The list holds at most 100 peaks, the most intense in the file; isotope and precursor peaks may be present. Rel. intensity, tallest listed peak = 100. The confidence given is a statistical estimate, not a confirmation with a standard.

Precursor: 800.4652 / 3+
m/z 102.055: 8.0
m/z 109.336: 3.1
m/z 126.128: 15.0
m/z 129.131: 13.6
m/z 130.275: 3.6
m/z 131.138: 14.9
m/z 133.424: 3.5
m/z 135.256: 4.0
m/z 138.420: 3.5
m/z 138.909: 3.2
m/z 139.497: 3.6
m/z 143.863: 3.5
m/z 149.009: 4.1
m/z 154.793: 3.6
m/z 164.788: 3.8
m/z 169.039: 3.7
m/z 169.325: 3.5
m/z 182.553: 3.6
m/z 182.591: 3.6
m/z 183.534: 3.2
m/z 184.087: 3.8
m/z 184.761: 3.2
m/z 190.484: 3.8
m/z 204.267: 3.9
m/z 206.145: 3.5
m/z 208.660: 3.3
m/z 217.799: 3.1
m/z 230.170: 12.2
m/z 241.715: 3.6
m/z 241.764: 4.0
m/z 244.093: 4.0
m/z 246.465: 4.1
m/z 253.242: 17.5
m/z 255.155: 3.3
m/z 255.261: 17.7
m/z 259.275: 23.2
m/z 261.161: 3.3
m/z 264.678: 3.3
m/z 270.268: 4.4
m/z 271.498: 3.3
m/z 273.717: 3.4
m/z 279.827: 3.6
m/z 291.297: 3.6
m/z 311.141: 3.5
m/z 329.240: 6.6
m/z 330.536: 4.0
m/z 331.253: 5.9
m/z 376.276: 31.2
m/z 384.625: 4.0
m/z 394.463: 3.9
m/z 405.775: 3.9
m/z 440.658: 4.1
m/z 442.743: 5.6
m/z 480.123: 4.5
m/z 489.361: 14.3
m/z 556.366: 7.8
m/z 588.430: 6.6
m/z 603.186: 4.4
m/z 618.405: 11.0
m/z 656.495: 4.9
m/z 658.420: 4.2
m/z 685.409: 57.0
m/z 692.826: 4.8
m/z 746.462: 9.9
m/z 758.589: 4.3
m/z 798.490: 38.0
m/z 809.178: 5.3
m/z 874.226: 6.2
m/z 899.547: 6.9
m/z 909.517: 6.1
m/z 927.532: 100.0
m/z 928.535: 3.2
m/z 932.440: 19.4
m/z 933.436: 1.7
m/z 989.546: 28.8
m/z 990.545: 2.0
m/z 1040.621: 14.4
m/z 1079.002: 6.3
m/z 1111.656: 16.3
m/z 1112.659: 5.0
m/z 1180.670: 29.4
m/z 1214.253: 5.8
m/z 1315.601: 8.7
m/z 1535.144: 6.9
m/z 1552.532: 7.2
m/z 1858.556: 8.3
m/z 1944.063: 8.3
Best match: (tmt)-VLNELELASLVNEQEIK(tmt)
Certainty: confident, 99%
Other contenders: none
Elemental formula: C101[13C]8H185N23[15N]2O34
Monoisotopic mass: 2398.3725 Da
Precursor error: +0.5 ppm
Matched intensity: 58%
Backbone bonds with an ion: 12 of 16
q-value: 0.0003
Observed mass: 2398.374 Da
Order not shown by the fragments: L2-N3, S9-V11, N12-E13
Peak identities: 927.532 b6, 685.409 b4, 798.490 b5, 376.276 y1, 1180.670 b9-H2O, 989.546 y6, 1111.656 b8, 126.128 tag reporter, 131.138 tag reporter, 1040.621 b7, 489.361 y2, 129.131 tag reporter, 230.170 tag ion, 618.405 y3, 746.462 y4, 102.055 imm(E), 556.366 b3, 899.547 a6, 329.240 b1, 909.517 b6-H2O, 1112.659 b8 isotope, 244.093 NE internal, 928.535 b6 isotope, 990.545 y6 isotope

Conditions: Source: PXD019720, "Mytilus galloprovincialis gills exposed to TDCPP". Taxon: Mytilus galloprovincialis. Sample conditions: run type: fraction series; material: gills; mixed conditions: control, solvent control (acetone) and TDCPP 10 µg/L at 7 and 28 days; extract: high pH reversed-phase peptide fraction; fraction: fraction 4. The protease here was trypsin. Tandem mass spectra were obtained on LTQ Orbitrap Elite.